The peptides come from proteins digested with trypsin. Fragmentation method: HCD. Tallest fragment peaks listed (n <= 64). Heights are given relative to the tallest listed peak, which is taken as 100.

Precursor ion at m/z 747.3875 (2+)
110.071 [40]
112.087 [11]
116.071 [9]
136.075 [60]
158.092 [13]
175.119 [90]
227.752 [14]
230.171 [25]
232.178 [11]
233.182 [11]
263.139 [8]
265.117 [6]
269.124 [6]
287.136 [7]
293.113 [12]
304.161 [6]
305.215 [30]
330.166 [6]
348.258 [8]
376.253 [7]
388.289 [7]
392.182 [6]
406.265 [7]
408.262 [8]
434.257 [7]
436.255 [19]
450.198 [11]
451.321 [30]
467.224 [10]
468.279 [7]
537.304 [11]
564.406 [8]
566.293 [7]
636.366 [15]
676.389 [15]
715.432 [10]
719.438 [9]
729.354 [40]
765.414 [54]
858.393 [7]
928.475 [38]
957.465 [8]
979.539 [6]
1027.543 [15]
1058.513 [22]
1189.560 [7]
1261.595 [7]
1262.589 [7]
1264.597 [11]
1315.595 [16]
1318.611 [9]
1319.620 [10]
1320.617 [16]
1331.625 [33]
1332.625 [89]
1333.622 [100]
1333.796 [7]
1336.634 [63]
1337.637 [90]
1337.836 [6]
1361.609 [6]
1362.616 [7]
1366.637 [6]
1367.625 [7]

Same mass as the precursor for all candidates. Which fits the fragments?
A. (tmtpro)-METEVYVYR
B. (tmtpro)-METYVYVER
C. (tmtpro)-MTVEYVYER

(tmtpro)-MTVEYVYER, option C. Matched b and y ions by option: 3 for A, 6 for B and 14 for C.

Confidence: very high
Fragment annotation: 175.12 -> y1 +R, 304.16 -> y2 +E, 467.22 -> y3 +Y, 566.29 -> y4 +V, 729.35 -> y5 +Y, 858.39 -> y6 +E, 957.47 -> y7 +V, 1058.51 -> y8 +T, 436.26 -> b1 +(tmtpro)-M, 537.30 -> b2 +T, 636.37 -> b3 +V, 765.41 -> b4 +E, 928.48 -> b5 +Y, 1027.54 -> b6 +V, 158.09 -> y1-NH3, 287.14 -> y2-NH3, 450.20 -> y3-NH3, 408.26 -> a1, 330.17 -> int. TVE, 392.18 -> int. VEY, 112.09 -> imm R-NH3, 136.08 -> imm Y, 305.22 -> intact tag